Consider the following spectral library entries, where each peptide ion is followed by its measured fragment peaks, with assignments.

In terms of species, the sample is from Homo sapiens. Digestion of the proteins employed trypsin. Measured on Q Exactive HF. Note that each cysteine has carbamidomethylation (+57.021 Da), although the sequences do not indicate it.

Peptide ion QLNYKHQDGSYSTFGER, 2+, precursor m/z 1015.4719
[168.066,16];[175.119,71] "y1";[186.075,19];[196.145,15];[204.087,20];[214.154,24] "a2";[231.124,25];[242.149,59] "b2"
[274.091,18];[292.167,35] "internal YK";[322.190,17];[338.183,24] "b3-H2O";[339.166,173] "b3-NH3";[356.191,90] "b3";[361.184,26] "y3";[366.140,23]
[389.184,17];[457.203,20];[474.235,21];[501.242,30] "b4-H2O";[502.229,32] "y9++";[508.253,27] "y4";[519.254,25] "b4";[550.299,20]
[629.340,61] "b5-H2O";[692.294,29] "y12++";[696.330,55] "y6";[748.387,18];[749.372,146];[756.345,51] "y13++";[766.398,93] "b6-H2O";[767.383,30] "b6-NH3"
[837.883,23] "y14++";[859.394,27] "y7";[875.465,27];[886.440,431];[894.892,30] "y15++";[895.417,102];[912.476,22] "b7";[951.432,57] "y16++"
[956.931,21];[997.949,93];[998.452,153];[1003.441,286] "y9";[1006.469,345] "parent-H2O++";[1006.961,1000] "parent-NH3++";[1009.484,21] "b8-H2O";[1010.471,86] "b8-NH3"
[1027.478,25] "b8";[1118.473,209] "y10";[1143.526,21];[1229.505,61] "y11-NH3";[1246.532,321] "y11";[1248.569,28];[1383.245,28];[1383.595,619] "y12"
[1511.702,98] "y13";[1512.677,69];[1788.763,25] "y15";[1838.755,21]
Confidence: 99%